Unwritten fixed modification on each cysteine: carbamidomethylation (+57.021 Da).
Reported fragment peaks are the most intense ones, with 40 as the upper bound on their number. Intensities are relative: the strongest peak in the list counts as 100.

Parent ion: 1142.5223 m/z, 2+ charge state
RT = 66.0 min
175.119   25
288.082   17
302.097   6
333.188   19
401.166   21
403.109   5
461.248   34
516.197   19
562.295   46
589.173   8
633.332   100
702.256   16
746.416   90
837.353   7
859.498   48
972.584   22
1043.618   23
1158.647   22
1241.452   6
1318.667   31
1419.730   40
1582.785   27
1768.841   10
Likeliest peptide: LN(+0.98)GDN(+0.98)GEYTCDALIIATGASAR
P(correct): 95%
Modifications: deamidation on N2 and deamidation on N5 | Calculated monoisotopic mass: 2283.0325 Da | Precursor error: -1.1 ppm | Intensity explained: 97% | Bonds covered: 15 of 21 | Source protein: Thioredoxin reductase (trxB, P0A9P5) | Protein positions: 97-118 | Species: Escherichia coli | Observed mass: 2283.030 Da | Order taken from the database: L1-D4, G6-E7, G18-A19, S20-A21
Peak identities:
633.33	y7
746.42	y8
859.50	y9
562.30	y6
1419.73	y14
461.25	y5
1318.67	y13
1582.79	y15
175.12	y1
1043.62	y11
1158.65	y12
972.58	y10
401.17	b4
333.19	y3
516.20	b5
288.08	internal N(+0.98)GD
702.26	b7
1768.84	y17
302.10	internal N(+0.98)GE
403.11	internal N(+0.98)GDN(+0.98)

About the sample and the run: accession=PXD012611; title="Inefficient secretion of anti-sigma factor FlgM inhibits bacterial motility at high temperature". Species of origin: Escherichia coli. The sample: run type: fraction series; material: cells; pool: peptides of all growth temperatures (37°C and 42°C); extract: high pH reversed-phase peptide fraction. Proteins were digested with trypsin. MS instrument: Q Exactive.